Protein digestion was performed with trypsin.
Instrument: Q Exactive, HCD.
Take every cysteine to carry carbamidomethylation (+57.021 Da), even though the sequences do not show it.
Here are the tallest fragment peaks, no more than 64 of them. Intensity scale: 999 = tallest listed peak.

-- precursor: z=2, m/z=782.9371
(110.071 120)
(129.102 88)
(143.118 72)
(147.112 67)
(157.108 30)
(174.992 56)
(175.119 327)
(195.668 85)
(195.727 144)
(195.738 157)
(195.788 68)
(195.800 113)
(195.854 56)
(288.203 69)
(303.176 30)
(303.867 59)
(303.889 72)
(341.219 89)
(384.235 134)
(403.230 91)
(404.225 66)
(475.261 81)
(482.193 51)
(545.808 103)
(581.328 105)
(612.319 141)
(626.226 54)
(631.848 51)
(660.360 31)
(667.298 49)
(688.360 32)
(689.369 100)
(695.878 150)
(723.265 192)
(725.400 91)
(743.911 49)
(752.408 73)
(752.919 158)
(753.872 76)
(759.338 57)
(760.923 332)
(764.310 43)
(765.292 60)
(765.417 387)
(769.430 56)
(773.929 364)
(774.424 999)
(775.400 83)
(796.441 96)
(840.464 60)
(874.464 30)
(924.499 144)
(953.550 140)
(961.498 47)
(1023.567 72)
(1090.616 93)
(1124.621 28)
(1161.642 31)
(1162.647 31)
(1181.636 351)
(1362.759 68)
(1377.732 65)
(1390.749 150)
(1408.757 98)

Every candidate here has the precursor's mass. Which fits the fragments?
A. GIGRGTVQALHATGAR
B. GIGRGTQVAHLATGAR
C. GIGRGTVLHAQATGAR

It is A, GIGRGTVQALHATGAR. Per candidate, the matched b and y ions number 23 for A, 20 for B and 17 for C.

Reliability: 0.99
Matched peaks:
imm(H): 110.071
a2: 143.118
y1-H2O: 157.108
y1: 175.119
y3: 303.176
b4: 384.235
y4: 404.225
y5: 475.261
b11 2+: 545.808
b12 2+: 581.328
y6: 612.319
b13 2+: 631.848
b14 2+: 660.360
y14-NH3 2+: 689.369
b15 2+: 695.878
y7: 725.400
b8-NH3: 752.408
b8: 769.430
precursor-H2O 2+: 773.929
precursor-NH3 2+: 774.424
y8: 796.441
b9: 840.464
y9: 924.499
b10: 953.550
y10: 1023.567
b11: 1090.616
y11: 1124.621
b12: 1161.642
b12 13C: 1162.647
y12: 1181.636
a15: 1362.759
y14-NH3: 1377.732
b15: 1390.749